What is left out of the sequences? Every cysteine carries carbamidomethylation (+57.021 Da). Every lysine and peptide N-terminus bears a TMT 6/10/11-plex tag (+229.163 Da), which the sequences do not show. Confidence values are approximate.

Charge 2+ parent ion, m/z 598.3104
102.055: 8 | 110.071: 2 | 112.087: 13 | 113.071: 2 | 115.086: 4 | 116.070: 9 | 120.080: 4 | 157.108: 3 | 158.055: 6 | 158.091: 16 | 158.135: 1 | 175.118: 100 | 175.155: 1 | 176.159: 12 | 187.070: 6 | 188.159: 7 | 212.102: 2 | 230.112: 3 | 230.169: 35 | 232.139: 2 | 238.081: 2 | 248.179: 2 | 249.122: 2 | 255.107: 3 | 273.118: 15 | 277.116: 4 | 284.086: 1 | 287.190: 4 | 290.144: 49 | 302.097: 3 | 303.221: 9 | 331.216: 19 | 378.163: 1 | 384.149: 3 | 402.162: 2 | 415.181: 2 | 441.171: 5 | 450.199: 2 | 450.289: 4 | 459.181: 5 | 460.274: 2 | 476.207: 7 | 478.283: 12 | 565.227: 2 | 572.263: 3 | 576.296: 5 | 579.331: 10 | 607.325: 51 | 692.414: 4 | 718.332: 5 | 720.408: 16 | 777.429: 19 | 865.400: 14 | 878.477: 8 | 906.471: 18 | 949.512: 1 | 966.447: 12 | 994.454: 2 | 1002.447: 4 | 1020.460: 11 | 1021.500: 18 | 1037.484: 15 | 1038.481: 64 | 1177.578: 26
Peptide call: TFEIGEDR
Assignment confidence: almost certain, 99%
Chemical formula: C49[13C]4H83N12[15N]O18 | Calculated mass: 1194.6084 Da | Cleavages seen: 7 of 7 | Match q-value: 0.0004 | Protein: VWFA domain-containing protein (NEMVEDRAFT_v1g149189, A7T7P9) | Location: 46-53 | Species: Nematostella vectensis | Precursor neutral mass: 1194.606 Da | Stretches of unproven order: none
Assigned peaks: E immonium at 102.055, R-NH3 immonium at 112.087, F immonium at 120.080, y1-H2O at 157.108, y1-NH3 at 158.091, y1 at 175.118, int(GE) at 187.070, intact tag at 230.169, int(FE-CO) at 249.122, y2-NH3 at 273.118, int(FE) at 277.116, int(GED-H2O) at 284.086, y2 at 290.144, int(GED) at 302.097, a1 at 303.221, b1 at 331.216, y3-NH3 at 402.162, int(IGED) at 415.181, a2 at 450.289, y4-NH3 at 459.181, b2-H2O at 460.274, y4 at 476.207, b2 at 478.283, y5-NH3 at 572.263, a3 at 579.331, b3 at 607.325, a4 at 692.414, y6 at 718.332, b4 at 720.408, b5 at 777.429, y7 at 865.400, a6 at 878.477, b6 at 906.471, b7 at 1021.500

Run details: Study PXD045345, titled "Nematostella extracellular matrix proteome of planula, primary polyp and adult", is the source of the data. This sample is of Nematostella vectensis origin. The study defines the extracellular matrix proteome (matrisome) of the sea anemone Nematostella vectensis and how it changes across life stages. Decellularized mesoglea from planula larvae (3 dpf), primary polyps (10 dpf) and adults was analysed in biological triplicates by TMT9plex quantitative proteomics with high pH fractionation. The sample was digested using trypsin. Data acquired on Q Exactive.